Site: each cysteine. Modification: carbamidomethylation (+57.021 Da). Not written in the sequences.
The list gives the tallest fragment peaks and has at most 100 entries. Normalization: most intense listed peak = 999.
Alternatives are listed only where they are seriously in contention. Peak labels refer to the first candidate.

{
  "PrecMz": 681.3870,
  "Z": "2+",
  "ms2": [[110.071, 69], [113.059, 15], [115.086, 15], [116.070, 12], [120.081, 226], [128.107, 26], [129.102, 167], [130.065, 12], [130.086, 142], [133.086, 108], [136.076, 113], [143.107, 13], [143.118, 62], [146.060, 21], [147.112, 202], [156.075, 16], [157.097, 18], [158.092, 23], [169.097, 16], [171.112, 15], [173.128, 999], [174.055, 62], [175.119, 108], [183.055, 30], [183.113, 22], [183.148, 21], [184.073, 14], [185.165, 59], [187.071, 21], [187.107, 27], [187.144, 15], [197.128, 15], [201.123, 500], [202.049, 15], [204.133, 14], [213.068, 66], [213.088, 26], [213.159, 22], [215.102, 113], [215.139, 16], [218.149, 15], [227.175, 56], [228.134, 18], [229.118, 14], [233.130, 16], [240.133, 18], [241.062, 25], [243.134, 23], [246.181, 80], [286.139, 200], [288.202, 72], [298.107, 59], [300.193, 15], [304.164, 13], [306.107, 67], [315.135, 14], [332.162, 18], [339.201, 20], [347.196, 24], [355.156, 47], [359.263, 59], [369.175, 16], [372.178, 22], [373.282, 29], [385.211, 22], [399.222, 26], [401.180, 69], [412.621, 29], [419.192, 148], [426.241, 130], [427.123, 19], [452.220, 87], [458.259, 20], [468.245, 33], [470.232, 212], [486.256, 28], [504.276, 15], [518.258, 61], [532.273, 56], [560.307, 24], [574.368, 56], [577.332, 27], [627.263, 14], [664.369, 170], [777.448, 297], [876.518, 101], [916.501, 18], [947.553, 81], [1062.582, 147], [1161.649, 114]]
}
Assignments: {"y1-H2O": 129.102, "y1-NH3": 130.086, "internal-AV-CO": 143.118, "y1": 147.112, "internal-AV": 171.112, "a2": 173.128, "b2-H2O": 183.113, "internal-IV-CO": 185.165, "internal-DA": 187.071, "internal-VD-CO": 187.107, "b2": 201.123, "internal-IV": 213.159, "internal-VD": 215.102, "y2": 246.181, "internal-VDA": 286.139, "b3": 300.193, "internal-W[+31.9898]L-CO": 304.164, "internal-SW[+31.9898]": 306.107, "internal-W[+31.9898]L": 332.162, "y3": 359.263, "internal-IVDA": 399.222, "internal-LSW[+31.9898]-H2O": 401.180, "internal-LSW[+31.9898]": 419.192, "a5": 458.259, "b5-H2O": 468.245, "b5": 486.256, "internal-VLSW[+31.9898]": 518.258, "internal-LSW[+31.9898]L": 532.273, "y4-NH3": 560.307, "y4": 577.332, "y5": 664.369, "y6": 777.448, "y7": 876.518, "y8": 947.553, "y9": 1062.582, "y10": 1161.649}
Match: SIVDAVLSW[+31.9898]LVK
Assignment confidence: 90%
PTMs: dioxidation on W9
Molecular formula: C63H104N14O19
Calculated monoisotopic mass: 1360.7602 Da
Explained intensity: 66%
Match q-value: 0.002

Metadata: The study's record names Spodoptera frugiperda and Trichoplusia ni. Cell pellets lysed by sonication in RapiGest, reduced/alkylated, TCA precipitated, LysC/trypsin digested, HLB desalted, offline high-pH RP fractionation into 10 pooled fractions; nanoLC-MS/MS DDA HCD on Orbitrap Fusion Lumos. Conditions of this sample: strain: Sf21; material: cells; extract: tryptic peptides, high pH reversed-phase prefractionated; method: MaxQuant Andromeda peak list, HCD FTMS. The enzyme used for digestion was trypsin. These are deconvoluted peaks, so an ion of higher charge, the precursor included, can appear at its 1+ m/z.